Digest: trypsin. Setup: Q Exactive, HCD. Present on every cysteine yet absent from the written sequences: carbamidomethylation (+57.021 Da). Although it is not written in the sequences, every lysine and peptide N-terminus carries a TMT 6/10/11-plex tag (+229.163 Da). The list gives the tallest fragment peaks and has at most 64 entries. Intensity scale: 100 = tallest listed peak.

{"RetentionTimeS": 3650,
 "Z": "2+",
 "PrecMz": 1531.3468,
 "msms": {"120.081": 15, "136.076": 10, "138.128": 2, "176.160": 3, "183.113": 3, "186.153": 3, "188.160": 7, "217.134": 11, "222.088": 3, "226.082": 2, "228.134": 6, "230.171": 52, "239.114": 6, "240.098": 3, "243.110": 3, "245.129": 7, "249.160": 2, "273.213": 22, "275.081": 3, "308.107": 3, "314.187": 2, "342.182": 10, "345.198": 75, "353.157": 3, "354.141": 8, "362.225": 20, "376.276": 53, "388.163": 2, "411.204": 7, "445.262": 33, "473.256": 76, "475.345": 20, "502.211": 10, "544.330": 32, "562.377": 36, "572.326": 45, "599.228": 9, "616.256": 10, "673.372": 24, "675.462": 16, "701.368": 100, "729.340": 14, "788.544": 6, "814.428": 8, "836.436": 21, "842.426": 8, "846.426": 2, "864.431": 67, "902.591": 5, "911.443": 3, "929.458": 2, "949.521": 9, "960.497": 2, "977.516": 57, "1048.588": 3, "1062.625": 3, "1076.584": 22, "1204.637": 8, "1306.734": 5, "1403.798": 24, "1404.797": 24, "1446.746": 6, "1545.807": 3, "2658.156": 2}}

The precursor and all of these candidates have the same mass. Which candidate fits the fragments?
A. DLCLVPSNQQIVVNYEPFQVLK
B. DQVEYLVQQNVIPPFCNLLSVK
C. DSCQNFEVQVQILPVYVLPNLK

Choice B (DQVEYLVQQNVIPPFCNLLSVK). Looking at matched b and y ions, we get 2 for A, 19 for B and 2 for C.

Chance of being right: 0.99
Fragment matches: imm. F = 120.081, imm. Y = 136.076, int. PF-CO = 217.134, int. QV = 228.134, intact tag = 230.171, int. QN = 243.110, int. PF = 245.129, int. CN = 275.081, int. FC = 308.107, int. PPF = 342.182, b1 = 345.198, y1 = 376.276, int. CNL = 388.163, a2 = 445.262, b2 = 473.256, y2 = 475.345, int. PPFC = 502.211, a3 = 544.330, y3 = 562.377, b3 = 572.326, int. PPFCN = 616.256, a4 = 673.372, y4 = 675.462, b4 = 701.368, int. PPFCNL = 729.340, y5 = 788.544, a5 = 836.436, b5-H2O = 846.426, b5 = 864.431, y6 = 902.591, a6 = 949.521, b6-NH3 = 960.497, b6 = 977.516, a7 = 1048.588, y7 = 1062.625, b7 = 1076.584, b8 = 1204.637, y9 = 1306.734, y10 = 1403.798, y10 13C = 1404.797, b10 = 1446.746, b11 = 1545.807